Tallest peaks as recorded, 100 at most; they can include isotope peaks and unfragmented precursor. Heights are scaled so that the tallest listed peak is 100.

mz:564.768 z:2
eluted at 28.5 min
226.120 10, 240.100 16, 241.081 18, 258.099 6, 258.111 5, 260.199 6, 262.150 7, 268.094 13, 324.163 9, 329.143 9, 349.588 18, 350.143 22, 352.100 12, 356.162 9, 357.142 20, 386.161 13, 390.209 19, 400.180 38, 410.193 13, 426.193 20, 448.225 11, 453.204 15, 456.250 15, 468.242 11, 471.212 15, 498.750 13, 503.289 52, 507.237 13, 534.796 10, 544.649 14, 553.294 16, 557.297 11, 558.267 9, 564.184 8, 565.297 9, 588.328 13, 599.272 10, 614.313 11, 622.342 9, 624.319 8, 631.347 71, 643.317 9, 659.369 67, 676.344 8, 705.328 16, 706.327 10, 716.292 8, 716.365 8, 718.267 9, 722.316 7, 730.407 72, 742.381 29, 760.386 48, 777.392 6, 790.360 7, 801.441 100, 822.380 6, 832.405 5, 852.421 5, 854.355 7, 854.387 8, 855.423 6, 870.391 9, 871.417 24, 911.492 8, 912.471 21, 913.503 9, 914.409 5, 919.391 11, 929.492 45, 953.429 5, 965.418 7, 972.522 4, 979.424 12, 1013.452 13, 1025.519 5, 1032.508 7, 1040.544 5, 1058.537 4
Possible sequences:
* (pyro)-QEQEQLQSR	very strong
Calculated mass: 1127.5207 Da
Cleavages seen: 6 of 8
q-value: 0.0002
Source protein: Chromosome partition protein MukB (mukB, Q8XDG0)
Organism: Escherichia coli
Precursor neutral mass: 1127.521 Da
Order not fixed by the main ion series: Q1-E2, S8-R9
Matched peaks: 262.150 is y2 | 390.209 is y3 | 503.289 is y4 | 631.347 is y5 | 760.386 is y6 | 241.081 is b2 | 614.313 is y5-NH3 | 742.381 is y6-H2O | 871.417 is y7-NH3
Likely interfering peptide: AEQAAAEQALK (2+), giving 329.143 is b3 | 400.180 is b4 | 588.328 is y5 | 659.369 is y6 | 730.407 is y7 | 801.441 is y8 | 870.391 is b9 | 1058.537 is y10

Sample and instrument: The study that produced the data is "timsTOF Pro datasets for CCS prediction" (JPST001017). Species sampled: Escherichia coli. Experimental condition: run type: fraction series; extract: tryptic digest, SCX StageTip fractionation; fraction: SCX fraction 2. Enzyme: trypsin. Mass spectrometer: timsTOF Pro.